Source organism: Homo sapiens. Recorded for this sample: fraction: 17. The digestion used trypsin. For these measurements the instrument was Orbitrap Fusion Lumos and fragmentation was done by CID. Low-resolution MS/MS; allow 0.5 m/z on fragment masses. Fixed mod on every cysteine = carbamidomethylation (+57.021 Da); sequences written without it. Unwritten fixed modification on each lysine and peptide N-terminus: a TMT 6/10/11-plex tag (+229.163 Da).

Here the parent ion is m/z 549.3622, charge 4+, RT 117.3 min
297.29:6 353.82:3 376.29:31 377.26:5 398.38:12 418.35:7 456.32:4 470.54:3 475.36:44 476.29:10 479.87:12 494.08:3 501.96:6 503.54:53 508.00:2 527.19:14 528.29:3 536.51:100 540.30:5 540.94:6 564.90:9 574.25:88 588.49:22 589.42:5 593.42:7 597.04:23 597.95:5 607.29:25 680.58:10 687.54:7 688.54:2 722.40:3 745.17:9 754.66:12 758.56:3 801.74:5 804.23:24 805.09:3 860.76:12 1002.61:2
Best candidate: IIHLEKPFAVLVK (0.99)
Mods: only the fixed ones
Molecular formula: C98[13C]12H183N20[15N]3O22
Monoisotopic mass: 2193.4222 Da
Mass error: -1.1 ppm
Matched intensity: 90%
Protein's organism: Homo sapiens
Precursor neutral mass: 2193.420 Da
Assignments: {"b(10) 3+": 536.51, "b(11) 3+": 574.25, "b(9) 3+": 503.54, "y(2)": 475.36, "y(1)": 376.29, "b(12) 3+": 607.29, "b(10) 2+": 804.23, "b(6) 2+": 597.04, "y(3)": 588.49, "b(8) 3+": 479.87, "b(11) 2+": 860.76, "b(6) 3+": 398.38, "b(9) 2+": 754.66, "y(8) 2+": 680.58, "y(2) isotope": 476.29, "y(9) 2+": 745.17, "y(4)": 687.54, "b(5) 2+": 418.35, "b(3)": 593.42, "y(7) 2+": 501.96, "b(3) 2+": 297.29, "y(3) isotope": 589.42, "y(10) 2+": 801.74, "y(1) isotope": 377.26, "b(2)": 456.32, "y(5)": 758.56, "b(4) 2+": 353.82, "y(7)": 1002.61}